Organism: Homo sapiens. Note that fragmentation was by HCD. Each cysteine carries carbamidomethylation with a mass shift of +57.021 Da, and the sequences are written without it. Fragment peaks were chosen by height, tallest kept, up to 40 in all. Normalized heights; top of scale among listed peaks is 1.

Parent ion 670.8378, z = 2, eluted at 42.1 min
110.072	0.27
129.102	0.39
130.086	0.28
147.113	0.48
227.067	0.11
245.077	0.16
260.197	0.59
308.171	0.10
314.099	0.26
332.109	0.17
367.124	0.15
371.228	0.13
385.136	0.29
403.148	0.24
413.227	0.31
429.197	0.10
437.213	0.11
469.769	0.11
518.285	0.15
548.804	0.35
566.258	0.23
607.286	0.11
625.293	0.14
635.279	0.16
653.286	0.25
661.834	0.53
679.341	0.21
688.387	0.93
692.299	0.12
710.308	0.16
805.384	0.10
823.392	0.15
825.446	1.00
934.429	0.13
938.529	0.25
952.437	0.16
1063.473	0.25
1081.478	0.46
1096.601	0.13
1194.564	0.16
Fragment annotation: 147.113 (y1) | 260.197 (y2) | 518.285 (y4) | 688.387 (y6) | 825.446 (y7) | 413.227 (y7^2+) | 938.529 (y8) | 469.769 (y8^2+) | 1096.601 (y10) | 548.804 (y10^2+) | 245.077 (b2) | 332.109 (b3) | 403.148 (b4) | 653.286 (b6) | 710.308 (b7) | 823.392 (b8) | 952.437 (b9) | 1081.478 (b10) | 1194.564 (b11) | 129.102 (y1-18) | 130.086 (y1-17) | 371.228 (y3-18) | 227.067 (b2-18) | 314.099 (b3-18) | 385.136 (b4-18) | 635.279 (b6-18) | 692.299 (b7-18) | 805.384 (b8-18) | 934.429 (b9-18) | 1063.473 (b10-18) | 625.293 (a6) | 661.834 (parent-18^2+) | 308.171 (internal LHG) | 429.197 (internal GIEE) | 437.213 (internal HGIE) | 110.072 (imm H)
Potential peptides:
* EDSALHGIEELK, 99%
PTMs: none; Chemical formula: C57H93N15O22; Theoretical neutral mass: 1339.6620 Da; Share of listed intensity explained: 93%; Protein: Glucokinase regulatory protein (GCKR, Q14397); Taxon: Homo sapiens; Measured neutral mass: 1339.661 Da